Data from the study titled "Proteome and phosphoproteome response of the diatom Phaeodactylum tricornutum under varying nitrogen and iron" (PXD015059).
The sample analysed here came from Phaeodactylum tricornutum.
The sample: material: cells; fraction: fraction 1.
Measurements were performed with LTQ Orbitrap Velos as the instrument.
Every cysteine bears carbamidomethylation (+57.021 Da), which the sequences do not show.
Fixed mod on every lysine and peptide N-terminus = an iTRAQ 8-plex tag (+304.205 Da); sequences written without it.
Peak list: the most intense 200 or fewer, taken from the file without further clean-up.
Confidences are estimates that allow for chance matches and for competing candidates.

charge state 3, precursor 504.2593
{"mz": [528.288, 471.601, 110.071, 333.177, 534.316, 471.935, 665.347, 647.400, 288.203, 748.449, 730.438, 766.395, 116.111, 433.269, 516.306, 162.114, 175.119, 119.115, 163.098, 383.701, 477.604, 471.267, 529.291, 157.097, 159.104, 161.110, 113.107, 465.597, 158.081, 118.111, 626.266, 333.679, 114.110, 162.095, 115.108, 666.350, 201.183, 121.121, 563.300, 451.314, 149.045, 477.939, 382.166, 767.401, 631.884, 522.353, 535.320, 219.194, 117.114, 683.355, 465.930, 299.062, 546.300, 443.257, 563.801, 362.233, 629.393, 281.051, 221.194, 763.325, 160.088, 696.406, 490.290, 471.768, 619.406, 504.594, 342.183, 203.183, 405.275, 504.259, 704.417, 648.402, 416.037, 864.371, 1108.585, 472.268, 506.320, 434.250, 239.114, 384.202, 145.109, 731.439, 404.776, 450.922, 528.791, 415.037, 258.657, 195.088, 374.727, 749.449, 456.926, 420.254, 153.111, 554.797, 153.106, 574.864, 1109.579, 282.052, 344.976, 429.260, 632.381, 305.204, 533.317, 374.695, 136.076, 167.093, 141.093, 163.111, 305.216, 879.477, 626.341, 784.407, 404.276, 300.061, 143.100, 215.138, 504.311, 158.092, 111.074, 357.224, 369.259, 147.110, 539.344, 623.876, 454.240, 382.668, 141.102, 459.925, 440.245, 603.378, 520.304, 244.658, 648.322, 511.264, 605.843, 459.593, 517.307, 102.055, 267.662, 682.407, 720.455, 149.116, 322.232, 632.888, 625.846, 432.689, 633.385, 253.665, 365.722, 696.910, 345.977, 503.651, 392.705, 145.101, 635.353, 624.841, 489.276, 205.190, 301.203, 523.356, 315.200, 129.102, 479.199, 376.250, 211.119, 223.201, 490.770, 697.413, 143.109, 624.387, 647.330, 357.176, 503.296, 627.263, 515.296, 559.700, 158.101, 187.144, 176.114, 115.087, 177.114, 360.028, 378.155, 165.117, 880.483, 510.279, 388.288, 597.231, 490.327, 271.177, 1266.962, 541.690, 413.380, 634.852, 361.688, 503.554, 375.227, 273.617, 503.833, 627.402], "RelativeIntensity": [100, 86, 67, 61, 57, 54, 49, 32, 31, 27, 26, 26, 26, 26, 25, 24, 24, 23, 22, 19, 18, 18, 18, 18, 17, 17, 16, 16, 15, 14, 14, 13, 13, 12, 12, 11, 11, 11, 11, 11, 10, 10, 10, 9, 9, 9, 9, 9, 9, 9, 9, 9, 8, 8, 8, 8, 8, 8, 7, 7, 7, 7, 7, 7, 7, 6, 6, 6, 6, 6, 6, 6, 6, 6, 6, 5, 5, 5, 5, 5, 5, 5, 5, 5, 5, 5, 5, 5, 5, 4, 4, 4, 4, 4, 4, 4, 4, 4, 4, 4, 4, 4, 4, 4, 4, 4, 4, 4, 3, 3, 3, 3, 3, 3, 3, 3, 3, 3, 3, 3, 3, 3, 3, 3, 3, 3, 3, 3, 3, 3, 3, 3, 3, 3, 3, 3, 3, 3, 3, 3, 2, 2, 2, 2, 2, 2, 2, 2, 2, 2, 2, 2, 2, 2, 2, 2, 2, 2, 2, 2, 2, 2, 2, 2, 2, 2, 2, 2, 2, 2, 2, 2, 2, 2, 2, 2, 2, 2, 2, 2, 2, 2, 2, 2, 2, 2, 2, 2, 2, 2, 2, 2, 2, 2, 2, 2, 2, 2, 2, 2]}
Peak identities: none made
Match: unassigned